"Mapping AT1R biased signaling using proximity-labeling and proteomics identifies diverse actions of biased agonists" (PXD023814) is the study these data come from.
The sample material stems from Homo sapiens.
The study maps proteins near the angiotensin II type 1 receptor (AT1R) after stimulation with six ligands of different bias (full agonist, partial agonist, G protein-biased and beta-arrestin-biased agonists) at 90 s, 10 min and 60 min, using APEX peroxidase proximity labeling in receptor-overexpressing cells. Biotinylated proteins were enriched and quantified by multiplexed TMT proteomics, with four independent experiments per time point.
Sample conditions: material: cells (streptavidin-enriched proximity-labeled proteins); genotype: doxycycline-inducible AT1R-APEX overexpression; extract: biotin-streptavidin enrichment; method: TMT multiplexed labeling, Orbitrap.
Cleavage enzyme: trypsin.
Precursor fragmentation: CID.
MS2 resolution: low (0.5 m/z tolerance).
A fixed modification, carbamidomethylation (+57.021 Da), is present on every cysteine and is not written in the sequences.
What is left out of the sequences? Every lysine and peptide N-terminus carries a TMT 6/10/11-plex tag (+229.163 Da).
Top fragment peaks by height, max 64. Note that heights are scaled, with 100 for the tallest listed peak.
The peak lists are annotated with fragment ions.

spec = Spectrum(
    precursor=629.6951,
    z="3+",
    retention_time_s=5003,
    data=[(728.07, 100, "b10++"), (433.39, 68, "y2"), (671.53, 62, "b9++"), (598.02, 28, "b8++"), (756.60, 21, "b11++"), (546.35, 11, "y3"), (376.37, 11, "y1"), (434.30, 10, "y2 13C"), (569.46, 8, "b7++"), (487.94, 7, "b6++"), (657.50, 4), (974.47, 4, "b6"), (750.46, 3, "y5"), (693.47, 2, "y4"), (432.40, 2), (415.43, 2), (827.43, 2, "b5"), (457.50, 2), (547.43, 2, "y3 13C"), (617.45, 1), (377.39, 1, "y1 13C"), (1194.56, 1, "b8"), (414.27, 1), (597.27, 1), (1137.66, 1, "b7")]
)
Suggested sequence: CLNPLFYGFLGK [99%]
Modified residues: only the fixed ones | Calculated mass: 1886.0530 Da | Precursor mass error: +5.5 ppm | Explained intensity: 96% | Neutral mass: 1886.063 Da